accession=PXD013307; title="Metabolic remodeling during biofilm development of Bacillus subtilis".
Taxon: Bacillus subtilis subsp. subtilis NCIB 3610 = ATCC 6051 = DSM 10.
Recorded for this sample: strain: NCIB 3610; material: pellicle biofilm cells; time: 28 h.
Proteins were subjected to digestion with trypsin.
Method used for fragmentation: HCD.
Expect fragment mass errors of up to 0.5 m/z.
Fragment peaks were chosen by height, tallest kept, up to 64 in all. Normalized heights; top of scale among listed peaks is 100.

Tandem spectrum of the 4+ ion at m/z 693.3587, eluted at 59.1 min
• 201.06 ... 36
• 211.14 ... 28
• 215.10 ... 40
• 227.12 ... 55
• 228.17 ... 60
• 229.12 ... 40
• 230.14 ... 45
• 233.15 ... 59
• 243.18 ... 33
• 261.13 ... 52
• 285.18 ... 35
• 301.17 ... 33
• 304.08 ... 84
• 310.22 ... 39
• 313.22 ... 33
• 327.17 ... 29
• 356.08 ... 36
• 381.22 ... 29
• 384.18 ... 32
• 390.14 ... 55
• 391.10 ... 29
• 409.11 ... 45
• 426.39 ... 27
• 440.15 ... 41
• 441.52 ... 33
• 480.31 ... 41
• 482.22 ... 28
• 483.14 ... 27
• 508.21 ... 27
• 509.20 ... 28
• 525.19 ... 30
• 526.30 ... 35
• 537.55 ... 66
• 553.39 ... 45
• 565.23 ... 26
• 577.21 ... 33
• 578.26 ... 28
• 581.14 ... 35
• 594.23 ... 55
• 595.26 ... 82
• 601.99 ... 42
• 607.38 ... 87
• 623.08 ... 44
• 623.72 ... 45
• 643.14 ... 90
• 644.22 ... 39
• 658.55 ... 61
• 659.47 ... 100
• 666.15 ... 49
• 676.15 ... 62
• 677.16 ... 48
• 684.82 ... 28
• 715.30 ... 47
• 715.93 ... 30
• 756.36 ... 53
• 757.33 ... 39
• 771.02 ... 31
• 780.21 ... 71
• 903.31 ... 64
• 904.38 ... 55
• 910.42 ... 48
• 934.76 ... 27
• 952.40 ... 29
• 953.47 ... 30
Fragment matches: 227.12 (b2), 304.08 (y2), 525.19 (b11++ or a5), 553.39 (b5), 643.14 (y5), 644.22 (y5 13C), 715.30 (y13++), 756.36 (y6), 780.21 (y14++ or b8), 903.31 (y7), 934.76 (b19++), 952.40 (b10)
Proposed peptide: LLINVVAGGDPYELAGDGLFISHDER
Match confidence: 99%
Calculated mass: 2769.3974 Da
Share of listed intensity explained: 22%
Precursor neutral mass: 2769.406 Da